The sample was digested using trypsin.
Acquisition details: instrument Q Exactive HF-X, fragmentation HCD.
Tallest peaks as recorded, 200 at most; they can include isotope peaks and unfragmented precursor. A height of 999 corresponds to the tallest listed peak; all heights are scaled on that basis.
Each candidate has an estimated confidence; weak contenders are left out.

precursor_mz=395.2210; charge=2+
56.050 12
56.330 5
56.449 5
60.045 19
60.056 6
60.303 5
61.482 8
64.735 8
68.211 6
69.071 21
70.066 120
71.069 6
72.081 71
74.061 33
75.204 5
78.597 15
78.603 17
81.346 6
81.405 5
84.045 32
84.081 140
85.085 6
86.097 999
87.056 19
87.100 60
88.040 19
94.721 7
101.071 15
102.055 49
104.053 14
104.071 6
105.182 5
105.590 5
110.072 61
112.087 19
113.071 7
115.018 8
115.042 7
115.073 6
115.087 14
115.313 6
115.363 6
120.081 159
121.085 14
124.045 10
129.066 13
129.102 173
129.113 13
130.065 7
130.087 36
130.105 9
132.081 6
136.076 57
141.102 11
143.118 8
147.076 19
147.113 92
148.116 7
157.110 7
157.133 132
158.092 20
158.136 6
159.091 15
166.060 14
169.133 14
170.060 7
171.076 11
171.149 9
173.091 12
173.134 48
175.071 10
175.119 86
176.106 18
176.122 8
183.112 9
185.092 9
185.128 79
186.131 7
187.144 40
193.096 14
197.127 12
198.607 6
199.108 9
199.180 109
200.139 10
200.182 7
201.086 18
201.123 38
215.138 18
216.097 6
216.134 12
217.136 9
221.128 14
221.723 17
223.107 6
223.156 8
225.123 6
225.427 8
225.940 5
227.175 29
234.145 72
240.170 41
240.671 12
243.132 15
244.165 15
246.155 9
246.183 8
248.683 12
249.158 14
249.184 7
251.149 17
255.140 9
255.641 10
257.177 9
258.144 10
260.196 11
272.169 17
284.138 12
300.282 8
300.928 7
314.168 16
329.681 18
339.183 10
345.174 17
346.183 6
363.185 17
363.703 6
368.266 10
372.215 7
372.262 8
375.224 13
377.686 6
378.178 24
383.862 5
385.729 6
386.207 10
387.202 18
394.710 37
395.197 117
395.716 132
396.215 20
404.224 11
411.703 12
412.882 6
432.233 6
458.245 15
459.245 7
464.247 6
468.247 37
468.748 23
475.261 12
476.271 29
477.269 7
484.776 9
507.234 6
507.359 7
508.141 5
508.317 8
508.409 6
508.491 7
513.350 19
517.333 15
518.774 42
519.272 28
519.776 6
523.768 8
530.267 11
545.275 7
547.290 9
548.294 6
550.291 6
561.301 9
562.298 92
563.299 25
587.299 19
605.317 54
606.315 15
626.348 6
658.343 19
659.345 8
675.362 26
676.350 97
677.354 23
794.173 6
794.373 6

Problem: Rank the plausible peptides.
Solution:
  IAELESK: secure, 99%

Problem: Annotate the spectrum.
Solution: 60.05 imm. S, 84.05 imm. E-H2O, 84.08 imm. K-NH3, 85.09 imm. K-NH3 M+1, 86.10 imm. L/I, 87.10 imm. L/I M+1, 102.06 imm. E, 129.10 y1-H2O, 130.09 y1-NH3, 147.11 y1, 148.12 y1 M+1, 157.13 a2, 158.14 a2 M+1, 173.09 internal AE-CO, 185.13 b2, 186.13 b2 M+1, 201.09 internal AE, 215.14 internal EL-CO, 216.13 y2-H2O, 225.12 internal EL-H2O, 234.15 y2, 243.13 internal EL, 314.17 b3, 345.17 y3-H2O, 363.19 y3, 476.27 y4, 587.30 y5-H2O, 605.32 y5, 606.32 y5 M+1, 658.34 y6-H2O, 659.35 y6-H2O M+1, 676.35 y6, 677.35 y6 M+1